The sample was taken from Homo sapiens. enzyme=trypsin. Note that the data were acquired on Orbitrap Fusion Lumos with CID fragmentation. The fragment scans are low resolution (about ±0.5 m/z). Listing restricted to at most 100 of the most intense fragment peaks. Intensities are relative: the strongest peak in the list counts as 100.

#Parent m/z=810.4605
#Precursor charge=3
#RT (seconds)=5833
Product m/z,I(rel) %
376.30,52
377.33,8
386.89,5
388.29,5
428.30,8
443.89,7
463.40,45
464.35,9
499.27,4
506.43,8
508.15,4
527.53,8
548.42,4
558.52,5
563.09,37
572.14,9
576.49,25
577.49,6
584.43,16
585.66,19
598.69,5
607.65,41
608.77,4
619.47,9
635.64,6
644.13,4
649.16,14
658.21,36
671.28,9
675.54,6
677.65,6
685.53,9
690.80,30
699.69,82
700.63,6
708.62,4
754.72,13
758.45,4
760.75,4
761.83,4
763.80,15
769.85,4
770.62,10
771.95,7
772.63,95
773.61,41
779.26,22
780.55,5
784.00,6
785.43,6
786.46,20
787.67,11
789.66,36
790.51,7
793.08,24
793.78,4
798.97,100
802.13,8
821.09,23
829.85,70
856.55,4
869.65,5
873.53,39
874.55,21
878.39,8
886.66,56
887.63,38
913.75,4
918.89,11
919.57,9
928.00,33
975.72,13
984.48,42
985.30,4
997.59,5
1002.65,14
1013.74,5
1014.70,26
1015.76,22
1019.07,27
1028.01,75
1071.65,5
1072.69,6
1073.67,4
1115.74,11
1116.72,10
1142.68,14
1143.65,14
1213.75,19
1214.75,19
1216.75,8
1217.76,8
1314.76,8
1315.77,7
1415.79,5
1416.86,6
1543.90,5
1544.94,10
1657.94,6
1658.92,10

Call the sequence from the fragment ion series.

Charge 3+ and m/z 810.4605 put the neutral mass of the precursor at 2428.360 Da.

y ladder, read from the C-terminal end, beginning with water plus a proton (19.018):
y1 376.30: +357.28 = K(+229.16)
y2 463.40: +87.10 = S
y3 576.49: +113.09 = L/I
y4 675.54: +99.05 = V
y5 772.63: +97.09 = P
y6 886.66: +114.03 = N
y7 1014.70: +128.04 = Q
y8 1115.74: +101.04 = T
y9 1216.75: +101.01 = T
Step from the final y ion to the whole peptide (MH+): 1212.62 = a gap, left open

b series (read from the N-terminus; start 1.007, a proton):
b2 388.29: +387.28 = a mass that would fit A + S, or G + T, after taking off the terminal +229.16
b4 584.43: +196.14 = a mass that would fit P + V
b5 685.53: +101.10 = T
b6 786.46: +100.93 = T
b7 873.53: +87.07 = S
b9 1071.65: +198.12 = a mass that would fit P + T, or V + V
b10 1142.68: +71.03 = A
b11 1213.75: +71.07 = A
b12 1314.76: +101.01 = T
b13 1415.79: +101.03 = T
b14 1543.90: +128.11 = Q
b15 1657.94: +114.04 = N

Putting the steps together: <387.28><196.14>TTS<198.12>AATTQNPVLSK[TMT6plex]. This is not a full sequence. Each L may be isoleucine.

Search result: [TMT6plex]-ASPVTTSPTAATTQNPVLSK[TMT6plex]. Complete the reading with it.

387.28 = [TMT6plex]-AS (calculated 387.232)
196.14 = PV (calculated 196.121)
198.12 = PT (calculated 198.100)
The whole peptide comes to 2428.358 Da, against 2428.360 measured.

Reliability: 99%
Fragment assignments:
376.30  y1
463.40  y2
576.49  y3
675.54  y4
772.63  y5
386.89  y5²⁺
886.66  y6
443.89  y6²⁺
1014.70  y7
1115.74  y8
1216.75  y9
779.26  y13²⁺
388.29  b2
584.43  b4
685.53  b5
786.46  b6
873.53  b7
1071.65  b9
1142.68  b10
572.14  b10²⁺
1213.75  b11
607.65  b11²⁺
1314.76  b12
658.21  b12²⁺
1415.79  b13
708.62  b13²⁺
1543.90  b14
1657.94  b15
829.85  b15²⁺
984.48  b18²⁺
1028.01  b19²⁺
563.09  b10-H2O²⁺
649.16  b12-H2O²⁺
699.69  b13-H2O²⁺
377.33  y1 13C
464.35  y2 13C
577.49  y3 13C
773.61  y5 13C
874.55  b7 13C
887.63  y6 13C
1116.72  y8 13C
1315.77  b12 13C